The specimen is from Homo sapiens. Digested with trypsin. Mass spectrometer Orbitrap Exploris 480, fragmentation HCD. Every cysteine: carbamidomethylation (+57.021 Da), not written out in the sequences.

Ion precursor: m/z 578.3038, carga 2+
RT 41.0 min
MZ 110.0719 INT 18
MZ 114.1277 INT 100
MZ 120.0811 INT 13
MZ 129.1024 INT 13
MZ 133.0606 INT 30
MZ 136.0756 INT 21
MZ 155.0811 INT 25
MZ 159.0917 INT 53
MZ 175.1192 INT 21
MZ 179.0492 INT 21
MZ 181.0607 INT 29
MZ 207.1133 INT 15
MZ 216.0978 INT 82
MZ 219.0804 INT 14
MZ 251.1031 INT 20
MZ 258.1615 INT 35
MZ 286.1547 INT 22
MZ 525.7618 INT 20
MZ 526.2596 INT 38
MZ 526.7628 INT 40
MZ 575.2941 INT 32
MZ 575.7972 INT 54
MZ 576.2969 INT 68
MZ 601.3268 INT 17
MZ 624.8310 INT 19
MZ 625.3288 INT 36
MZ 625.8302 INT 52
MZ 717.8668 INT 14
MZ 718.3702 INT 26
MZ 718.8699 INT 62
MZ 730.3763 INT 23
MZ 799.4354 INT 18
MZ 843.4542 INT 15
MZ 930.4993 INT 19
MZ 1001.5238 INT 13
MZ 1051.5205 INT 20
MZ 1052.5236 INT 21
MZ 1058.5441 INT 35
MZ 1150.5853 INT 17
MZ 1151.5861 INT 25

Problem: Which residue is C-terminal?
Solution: Arginine, symbol R.

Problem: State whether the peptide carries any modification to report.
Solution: Nope.

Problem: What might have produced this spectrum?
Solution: PGASLELSPER (99%)

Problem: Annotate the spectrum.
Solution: b2+ = 155.0811; y1+ = 175.1192; y2-H2O+ = 286.1547; y5+ = 601.3268; y6+ = 730.3763; y7+ = 843.4542; y8+ = 930.4993; y9+ = 1001.5238; y10+ = 1058.5441